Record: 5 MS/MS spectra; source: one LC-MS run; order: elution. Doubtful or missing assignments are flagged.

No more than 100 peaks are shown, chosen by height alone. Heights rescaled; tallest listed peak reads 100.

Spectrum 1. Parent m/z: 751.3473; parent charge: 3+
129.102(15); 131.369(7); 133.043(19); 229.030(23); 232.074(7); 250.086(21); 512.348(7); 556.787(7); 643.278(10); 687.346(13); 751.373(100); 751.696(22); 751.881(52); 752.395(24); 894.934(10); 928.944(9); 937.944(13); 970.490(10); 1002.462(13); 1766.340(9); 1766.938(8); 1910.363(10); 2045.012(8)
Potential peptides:
1. KRSPEEKQEM[Oxidation]LQTEGSQC[Carbamidomethyl]A, low, 60%
2. anything else, low, 40%
Fragment assignments:
* 250.09 = y2+
* 133.04 = Imm-C(cam)
* 937.94 = b16++
* 928.94 = b16-H2O++
* 232.07 = y2-H2O+
* 556.79 = b9++

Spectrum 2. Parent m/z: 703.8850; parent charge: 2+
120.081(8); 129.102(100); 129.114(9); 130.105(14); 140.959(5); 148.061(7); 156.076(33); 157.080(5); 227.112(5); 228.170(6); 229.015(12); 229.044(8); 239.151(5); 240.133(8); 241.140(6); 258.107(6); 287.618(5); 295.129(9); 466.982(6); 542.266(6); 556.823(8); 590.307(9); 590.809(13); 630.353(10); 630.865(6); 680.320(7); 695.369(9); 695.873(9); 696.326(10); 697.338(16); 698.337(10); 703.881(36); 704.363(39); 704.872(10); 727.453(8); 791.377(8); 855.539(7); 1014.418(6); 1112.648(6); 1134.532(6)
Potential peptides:
1. KVKANSVKQEFE, fairly high, 90%
Molecular formula: C62H103N17O20
Species: Homo sapiens
Fragment assignments:
* 703.88 = precursor++
* 590.81 = y10++ 13C
* 630.35 = b11++
* 590.31 = y10++
* 695.37 = precursor-NH3++
* 695.87 = precursor-NH3++ 13C
* 295.13 = y2+
* 727.45 = b7+
* 556.82 = b10++
* 120.08 = Imm-F
* 855.54 = b8+
* 148.06 = y1+
* 680.32 = y5+
* 228.17 = b2+
* 1112.65 = b10+

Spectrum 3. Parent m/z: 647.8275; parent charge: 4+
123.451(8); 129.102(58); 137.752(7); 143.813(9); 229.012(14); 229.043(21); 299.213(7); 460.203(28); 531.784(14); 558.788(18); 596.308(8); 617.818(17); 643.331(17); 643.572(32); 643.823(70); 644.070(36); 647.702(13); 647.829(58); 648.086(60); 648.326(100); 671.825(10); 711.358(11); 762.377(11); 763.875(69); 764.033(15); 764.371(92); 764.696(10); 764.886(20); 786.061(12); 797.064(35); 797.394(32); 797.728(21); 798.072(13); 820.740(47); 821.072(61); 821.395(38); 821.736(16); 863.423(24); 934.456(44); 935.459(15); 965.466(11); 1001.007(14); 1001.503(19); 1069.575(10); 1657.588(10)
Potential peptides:
1. KAVVYRETDPSPEERDKKPQES, fairly high, 90%
Molecular formula: C110H178N32O40
Species: Homo sapiens
Fragment assignments:
* 764.37 = y13++ 13C
* 643.82 = precursor-NH3++++ 13C
* 763.88 = y13++
* 821.07 = y21+++ 13C
* 647.83 = precursor++++
* 820.74 = y21+++
* 821.40 = y14++
* 644.07 = precursor-NH3++++ 13C2
* 797.06 = y20+++
* 797.39 = y20+++ 13C
* 643.57 = precursor-NH3++++
* 460.20 = y4+
* 797.73 = y20+++ 13C2
* 1001.50 = b17++ 13C
* 558.79 = y9++
* 643.33 = precursor-H2O++++
* 764.03 = y19+++
* 1001.01 = b17++
* 531.78 = b9++
* 671.83 = y11++
* 299.21 = b3+

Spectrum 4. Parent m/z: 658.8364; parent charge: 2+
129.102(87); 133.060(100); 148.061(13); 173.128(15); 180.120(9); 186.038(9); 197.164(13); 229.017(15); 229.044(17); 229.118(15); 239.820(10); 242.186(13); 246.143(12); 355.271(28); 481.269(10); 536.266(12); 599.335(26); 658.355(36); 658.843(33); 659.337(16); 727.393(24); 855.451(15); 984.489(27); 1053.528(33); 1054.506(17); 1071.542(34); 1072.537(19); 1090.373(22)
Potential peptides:
1. KIIEDQQESLN, high, 99%
Molecular formula: C55H93N15O22
Species: Homo sapiens
Fragment assignments:
* 133.06 = y1+
* 1071.54 = b9+
* 1053.53 = b9-H2O+
* 355.27 = b3+
* 984.49 = b8+
* 599.34 = b5+
* 727.39 = b6+
* 1072.54 = b9+ 13C
* 1054.51 = b9-NH3+
* 855.45 = b7+
* 229.12 = y2-NH3+
* 242.19 = b2+
* 536.27 = b9++
* 246.14 = y2+

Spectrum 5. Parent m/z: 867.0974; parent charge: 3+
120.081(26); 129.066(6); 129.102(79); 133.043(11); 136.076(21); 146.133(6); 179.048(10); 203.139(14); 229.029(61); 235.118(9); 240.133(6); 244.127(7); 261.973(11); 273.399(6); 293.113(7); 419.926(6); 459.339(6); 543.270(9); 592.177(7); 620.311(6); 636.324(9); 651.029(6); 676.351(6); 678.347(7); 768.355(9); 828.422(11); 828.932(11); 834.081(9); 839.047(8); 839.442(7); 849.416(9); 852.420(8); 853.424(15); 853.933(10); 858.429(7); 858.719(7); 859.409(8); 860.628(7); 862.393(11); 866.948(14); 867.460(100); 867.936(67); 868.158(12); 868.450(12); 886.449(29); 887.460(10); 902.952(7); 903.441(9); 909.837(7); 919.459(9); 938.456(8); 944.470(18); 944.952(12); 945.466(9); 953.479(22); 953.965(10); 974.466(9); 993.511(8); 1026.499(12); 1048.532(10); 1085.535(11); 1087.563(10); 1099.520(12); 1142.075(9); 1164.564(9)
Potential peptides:
1. KKTEEAGDEIETFGLGVTYEQALA, fairly high, 90%
Molecular formula: C114H179N27O42
Species: Homo sapiens
Fragment assignments:
* 129.10 = b2++
* 120.08 = Imm-F
* 953.48 = b18++
* 136.08 = Imm-Y
* 944.47 = b18-H2O++
* 853.42 = b16++
* 203.14 = y2+
* 1099.52 = b20++
* 944.95 = b18-NH3++
* 1026.50 = b19-NH3++
* 853.93 = b16++ 13C
* 768.36 = b14++
* 859.41 = b8+
* 902.95 = b17++

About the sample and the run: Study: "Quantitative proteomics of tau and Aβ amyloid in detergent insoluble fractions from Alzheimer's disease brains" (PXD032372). The sample was obtained from Homo sapiens. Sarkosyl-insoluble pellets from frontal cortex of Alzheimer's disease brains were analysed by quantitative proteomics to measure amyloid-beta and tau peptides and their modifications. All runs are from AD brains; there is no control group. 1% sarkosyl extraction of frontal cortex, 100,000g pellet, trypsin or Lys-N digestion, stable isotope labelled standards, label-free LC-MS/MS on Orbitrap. Experimental condition: material: frontal cortex; clinical group: Alzheimer's disease. Cleaved with Lys-N. Spectra were recorded on Orbitrap Eclipse using HCD fragmentation.